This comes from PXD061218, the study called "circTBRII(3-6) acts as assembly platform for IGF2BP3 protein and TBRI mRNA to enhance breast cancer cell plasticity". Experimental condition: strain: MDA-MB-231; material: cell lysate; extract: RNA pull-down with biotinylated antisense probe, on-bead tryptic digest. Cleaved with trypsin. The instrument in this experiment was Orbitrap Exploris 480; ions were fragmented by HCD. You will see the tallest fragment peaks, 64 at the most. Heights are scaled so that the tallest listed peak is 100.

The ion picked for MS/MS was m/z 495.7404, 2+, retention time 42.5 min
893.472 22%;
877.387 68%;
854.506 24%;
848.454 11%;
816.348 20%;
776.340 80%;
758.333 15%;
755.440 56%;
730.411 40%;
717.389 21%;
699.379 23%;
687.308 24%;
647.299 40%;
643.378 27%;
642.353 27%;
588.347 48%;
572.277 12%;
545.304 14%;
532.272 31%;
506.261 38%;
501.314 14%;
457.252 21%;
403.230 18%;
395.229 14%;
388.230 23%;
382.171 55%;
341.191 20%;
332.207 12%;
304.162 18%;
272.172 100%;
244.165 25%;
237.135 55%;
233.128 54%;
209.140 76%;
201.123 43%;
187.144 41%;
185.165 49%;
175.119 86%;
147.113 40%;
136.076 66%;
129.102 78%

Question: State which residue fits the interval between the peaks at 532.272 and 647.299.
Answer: They sit 115.027 apart, and that matches aspartate (D) (residue mass 115.027).

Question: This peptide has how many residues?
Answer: A total of 8 residues.

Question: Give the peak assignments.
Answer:
- y1 +R, 175.12
- y2 +E, 304.16
- y3 +V, 403.23
- y4 +E, 532.27
- y5 +D, 647.30
- y6 +E, 776.34
- y7 +T, 877.39
- y6-H2O, 758.33
- a2, 187.14

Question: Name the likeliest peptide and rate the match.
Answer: LTEDEVER (99%)

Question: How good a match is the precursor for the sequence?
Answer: Theoretical m/z = 495.7406, thus error = -0.3 ppm.